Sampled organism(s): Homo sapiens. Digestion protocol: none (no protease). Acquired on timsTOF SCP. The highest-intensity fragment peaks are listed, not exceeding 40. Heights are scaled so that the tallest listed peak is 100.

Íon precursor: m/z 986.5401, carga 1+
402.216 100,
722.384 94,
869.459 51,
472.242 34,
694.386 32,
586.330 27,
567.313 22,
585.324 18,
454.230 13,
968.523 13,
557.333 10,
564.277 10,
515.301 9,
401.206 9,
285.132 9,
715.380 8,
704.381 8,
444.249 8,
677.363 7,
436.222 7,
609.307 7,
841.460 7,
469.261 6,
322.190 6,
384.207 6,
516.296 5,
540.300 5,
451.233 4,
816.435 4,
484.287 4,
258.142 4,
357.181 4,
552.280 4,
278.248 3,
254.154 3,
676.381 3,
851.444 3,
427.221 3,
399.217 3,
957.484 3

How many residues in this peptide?
A total of 9 residues.

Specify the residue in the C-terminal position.
Valine (V).

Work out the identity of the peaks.
y3 +HFV (402.216), y4 +L (515.301), y5 +A (586.330), y6 +E (715.380), y7 +T (816.435), b4 (401.206), b5 +A (472.242), b6 +L (585.324), b7 +H (722.384), b8 +F (869.459), y3-H2O (384.207), b5-H2O (454.230), b6-H2O (567.313), b7-H2O (704.381), b8-H2O (851.444), a5 (444.249), a6 (557.333), a7 (694.386), a8 (841.460), precursor-H2O (968.523), HF internal (285.132), ALH internal (322.190), EALH internal (451.233), ALHF internal (469.261), y4 isotope (516.296)

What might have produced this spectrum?
GLTEALHFV (prob. 99%)

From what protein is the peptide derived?
Major centromere autoantigen B (CENPB, P07199), residues 360 to 368.

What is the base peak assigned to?
It is y3 at m/z 402.216: the last 3 residues (HFV), charge 1+.